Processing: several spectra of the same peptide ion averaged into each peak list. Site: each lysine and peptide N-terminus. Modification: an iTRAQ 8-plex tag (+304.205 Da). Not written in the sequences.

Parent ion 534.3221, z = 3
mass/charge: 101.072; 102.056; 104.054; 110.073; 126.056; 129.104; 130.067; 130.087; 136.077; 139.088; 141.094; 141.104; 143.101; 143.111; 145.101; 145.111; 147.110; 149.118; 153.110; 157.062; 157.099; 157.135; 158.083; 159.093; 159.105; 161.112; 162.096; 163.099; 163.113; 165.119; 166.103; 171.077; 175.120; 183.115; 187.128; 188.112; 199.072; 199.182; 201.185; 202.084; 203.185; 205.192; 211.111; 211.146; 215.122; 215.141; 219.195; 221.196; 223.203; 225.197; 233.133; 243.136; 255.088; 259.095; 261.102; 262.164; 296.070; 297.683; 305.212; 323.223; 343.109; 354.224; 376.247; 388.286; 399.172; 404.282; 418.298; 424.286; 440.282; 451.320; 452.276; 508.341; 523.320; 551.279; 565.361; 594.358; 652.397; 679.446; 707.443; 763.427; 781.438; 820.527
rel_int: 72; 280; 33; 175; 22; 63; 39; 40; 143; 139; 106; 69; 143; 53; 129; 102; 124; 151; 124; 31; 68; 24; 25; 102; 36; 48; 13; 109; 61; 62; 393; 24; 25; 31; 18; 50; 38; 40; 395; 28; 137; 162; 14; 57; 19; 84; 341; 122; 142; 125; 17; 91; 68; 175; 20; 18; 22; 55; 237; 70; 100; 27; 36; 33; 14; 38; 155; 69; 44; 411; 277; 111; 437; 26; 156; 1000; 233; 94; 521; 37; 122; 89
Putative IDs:
1. FAALLESNK	0.99
PTMs: only the fixed ones | Calculated monoisotopic mass: 1599.9446 Da | Matched intensity: 38% | Protein's organism: Escherichia coli | Residues whose order the peaks leave open: F1-A2
Annotation:
- y1, 451.320
- y2, 565.361
- y3, 652.397
- y4, 781.438
- b2, 523.320
- b3, 594.358
- b4, 707.443
- b5, 820.527
- y4-H2O, 763.427
- a1, 424.286
- a4, 679.446
- E immonium, 102.056
- cleaved tag, 305.212

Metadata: The sample comes from Escherichia coli. Fragment ions were generated by HCD.